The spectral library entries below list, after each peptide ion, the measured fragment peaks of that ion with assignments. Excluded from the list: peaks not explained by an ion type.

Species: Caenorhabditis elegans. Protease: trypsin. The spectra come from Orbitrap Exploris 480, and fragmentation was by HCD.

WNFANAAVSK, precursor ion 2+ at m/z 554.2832
120.0798 26 imm(F)
129.1015 18 y1-H2O+
130.0862 5 y1-NH3+
143.1170 25 AV-CO internal
147.1122 15 y1+
159.0910 100 imm(W)
171.1119 15 AV internal
234.1437 29 y2+
257.1222 12 ANA internal
284.1019 50 b2-NH3+
301.1284 22 b2+
333.2128 12 y3+
404.2463 8 y4+
431.1717 7 b3-NH3+
475.2870 6 y5+
545.7623 8 parent-NH3++
589.3282 19 y6+
660.3618 35 y7+
807.4298 47 y8+
903.4517 6 y9-H2O+
904.4521 10 y9-NH3+
921.4727 38 y9+
Match confidence: 0.99

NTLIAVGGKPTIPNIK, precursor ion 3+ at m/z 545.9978
129.1016 100 y1-H2O+
130.0853 12 y1-NH3+
147.1120 26 y1+
188.1017 47 a2+
198.0866 23 b2-H2O+
216.0968 66 b2+
228.1331 10 AVG internal
243.1429 19 GGK internal
260.1954 8 y2+
283.1746 17 GKP internal
285.1559 18 AVGG internal
298.2132 10 LIA internal
311.1698 31 b3-H2O+
325.1859 15 IPN internal
329.1810 16 b3+
391.7397 23 y7++
471.2887 71 y4+
495.2881 8 b5-H2O+
512.8088 28 y10++
562.3437 30 y11++
597.8607 70 y12++
623.3524 8 b13-NH3++
654.4066 54 y13++
710.9449 29 y14++
782.4712 91 y7+
1024.6024 29 y10+
Match confidence: 0.99

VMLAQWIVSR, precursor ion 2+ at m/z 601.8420
157.1312 16 LA-CO internal
175.1178 28 y1+
185.1278 16 LA internal
203.1205 81 a2+
217.1354 11 ML-CO internal
231.1162 84 b2+
245.1286 14 ML internal
262.1496 14 y2+
330.6924 9 y5++
344.1977 20 b3+
361.2125 17 y3+
474.3010 20 y4+
660.3755 82 y5+
771.4174 16 y6-NH3+
788.4322 66 y6+
842.4566 13 b7+
859.4730 100 y7+
972.5540 95 y8+
1103.6083 14 y9+
Match confidence: 0.99

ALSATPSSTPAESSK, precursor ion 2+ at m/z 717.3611
157.1330 16 a2+
185.1277 12 b2+
254.1490 11 b3-H2O+
260.1233 10 SAT internal
272.1583 11 b3+
325.1862 11 b4-H2O+
343.1937 5 b4+
426.2299 5 b5-H2O+
495.7397 12 y10++
537.2565 8 y11-H2O++
546.2629 7 y11++
618.3048 21 y6+
708.3527 9 parent-H2O++
708.8420 10 parent-NH3++
719.3479 5 y7+
893.4136 10 y9+
972.4449 6 y10-H2O+
990.4667 100 y10+
1091.5153 11 y11+
1249.5848 8 y13+
Match confidence: 0.99